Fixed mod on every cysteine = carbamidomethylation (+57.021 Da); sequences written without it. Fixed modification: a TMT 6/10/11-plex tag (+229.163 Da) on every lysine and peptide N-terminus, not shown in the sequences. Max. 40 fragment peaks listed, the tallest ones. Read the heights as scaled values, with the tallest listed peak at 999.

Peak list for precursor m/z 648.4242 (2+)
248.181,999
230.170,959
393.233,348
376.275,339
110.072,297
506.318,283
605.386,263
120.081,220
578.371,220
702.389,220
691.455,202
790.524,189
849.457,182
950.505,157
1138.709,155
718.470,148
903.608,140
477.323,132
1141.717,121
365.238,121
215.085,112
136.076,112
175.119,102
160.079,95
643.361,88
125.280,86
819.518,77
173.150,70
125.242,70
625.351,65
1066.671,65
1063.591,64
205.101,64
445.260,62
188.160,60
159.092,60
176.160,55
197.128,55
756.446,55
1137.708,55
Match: YIVLTTK
Reliability: 0.90
Mods: only the fixed ones
Explained intensity: 49%
Bonds covered: 6 of 6
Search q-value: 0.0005
Protein: Alpha-L-fucosidase (fuca2, A0A8C4ZFG2)
Measured neutral mass: 1294.834 Da
Labelled peaks: 136.08 is Y immonium, 230.17 is whole tag, 365.24 is a1, 376.28 is y1, 393.23 is b1, 477.32 is y2, 506.32 is b2, 578.37 is y3, 605.39 is b3, 691.46 is y4, 718.47 is b4, 790.52 is y5, 819.52 is b5, 903.61 is y6

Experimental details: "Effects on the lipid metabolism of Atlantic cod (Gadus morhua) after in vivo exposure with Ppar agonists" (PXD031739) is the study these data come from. This one is from Gadus morhua. Juvenile male Atlantic cod were injected with the Ppar agonists WY-14,643 or GW501516 at low and high dose, or with solvent control. Liver proteomics with TMT 10-plex labelling was used to study effects on lipid metabolism. The protease here was trypsin. Precursors were fragmented using HCD; instrument: Q Exactive.